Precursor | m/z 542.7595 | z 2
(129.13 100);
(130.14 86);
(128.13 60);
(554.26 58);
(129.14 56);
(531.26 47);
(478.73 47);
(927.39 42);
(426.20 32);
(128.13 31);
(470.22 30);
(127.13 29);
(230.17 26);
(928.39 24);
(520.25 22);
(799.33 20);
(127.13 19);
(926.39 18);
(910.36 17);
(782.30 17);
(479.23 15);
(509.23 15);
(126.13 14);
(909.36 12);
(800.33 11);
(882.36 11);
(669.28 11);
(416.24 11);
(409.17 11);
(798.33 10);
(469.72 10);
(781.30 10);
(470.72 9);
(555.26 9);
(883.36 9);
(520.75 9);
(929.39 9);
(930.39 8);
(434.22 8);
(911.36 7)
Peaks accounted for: -
Peptide candidates: unknown

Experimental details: Organism of origin: Mus musculus. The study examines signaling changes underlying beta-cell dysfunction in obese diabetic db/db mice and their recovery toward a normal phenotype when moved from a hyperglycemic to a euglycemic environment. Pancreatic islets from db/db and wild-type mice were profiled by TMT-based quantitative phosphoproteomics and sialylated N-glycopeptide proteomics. The fragment scans are low resolution (about ±0.5 m/z).